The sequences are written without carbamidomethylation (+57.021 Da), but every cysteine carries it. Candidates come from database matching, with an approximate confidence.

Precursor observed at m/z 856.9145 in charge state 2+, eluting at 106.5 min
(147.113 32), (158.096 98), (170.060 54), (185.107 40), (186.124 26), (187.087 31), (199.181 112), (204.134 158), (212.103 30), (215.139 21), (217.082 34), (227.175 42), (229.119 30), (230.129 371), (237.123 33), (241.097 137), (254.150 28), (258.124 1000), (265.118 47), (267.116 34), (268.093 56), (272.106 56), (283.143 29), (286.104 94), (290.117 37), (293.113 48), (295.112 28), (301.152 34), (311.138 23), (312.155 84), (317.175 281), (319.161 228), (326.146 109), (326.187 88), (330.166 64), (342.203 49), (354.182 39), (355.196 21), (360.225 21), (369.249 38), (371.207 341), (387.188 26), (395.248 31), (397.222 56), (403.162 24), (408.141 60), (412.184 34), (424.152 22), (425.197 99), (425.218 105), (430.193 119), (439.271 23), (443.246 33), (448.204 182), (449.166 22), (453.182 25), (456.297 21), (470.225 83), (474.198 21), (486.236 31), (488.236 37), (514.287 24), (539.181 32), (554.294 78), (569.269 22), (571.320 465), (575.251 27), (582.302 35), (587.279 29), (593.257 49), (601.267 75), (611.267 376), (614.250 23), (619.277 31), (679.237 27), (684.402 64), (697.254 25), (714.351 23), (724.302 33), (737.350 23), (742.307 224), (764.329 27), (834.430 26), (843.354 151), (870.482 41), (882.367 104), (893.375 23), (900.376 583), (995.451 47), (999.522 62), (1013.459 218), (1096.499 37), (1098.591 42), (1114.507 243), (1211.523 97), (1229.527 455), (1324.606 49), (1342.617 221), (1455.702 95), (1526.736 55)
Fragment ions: {"y1 +K": 147.113, "y2 +G": 204.134, "y3 +D": 319.161, "y4 +E": 448.204, "y5 +Y": 611.267, "y6 +M": 742.307, "y7 +T": 843.354, "y8 +G": 900.376, "y9 +L": 1013.459, "y10 +T": 1114.507, "y11 +D": 1229.527, "y12 +I": 1342.617, "y13 +L": 1455.702, "y14 +A": 1526.736, "b2 +WA": 258.124, "b3 +L": 371.207, "y2-H2O": 186.124, "y3-H2O": 301.152, "y4-H2O": 430.193, "y5-H2O": 593.257, "y6-H2O": 724.302, "y8-H2O": 882.367, "y9-H2O": 995.451, "y10-H2O": 1096.499, "y11-H2O": 1211.523, "y12-H2O": 1324.606, "a2": 230.129, "internal-LI-CO": 199.181, "internal-TL": 215.139, "internal-DT": 217.082, "internal-LI": 227.175, "internal-ID": 229.119, "internal-YE-CO": 265.118, "internal-MY-CO": 267.116, "internal-GTM-H2O": 272.106, "internal-GTM": 290.117, "internal-YE": 293.113, "internal-MY": 295.112, "internal-IDT-H2O": 312.155, "internal-IDT": 330.166, "internal-LID": 342.203, "internal-DTLG": 387.188, "internal-YED": 408.141, "internal-MYE": 424.152, "internal-GTMY": 453.182, "internal-MYED": 539.181}
Best match: WALIDTLGTMYEDGK, probability 99%
Molecular formula: C77H117N17O25S
Monoisotopic mass: 1711.8127 Da
Mass error: +1.0 ppm
Explained intensity: 68%
Bond coverage: 14 of 14
From protein: Cytosol aminopeptidase (g.22071, A0A1B6F9Z0)
Precursor neutral mass: 1711.814 Da
Peptide ends: one end was not made by the enzyme
Stretches of unproven order: none

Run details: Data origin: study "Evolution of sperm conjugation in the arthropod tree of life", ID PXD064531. Experimental condition: organism: Cuerna striata; material: spermatostyles (pooled from several males); extract: SDS-PAGE gel slice, in-gel tryptic digest; fraction: gel slice 2. Enzyme used for proteolysis: trypsin. Instrument used: Orbitrap Fusion Lumos.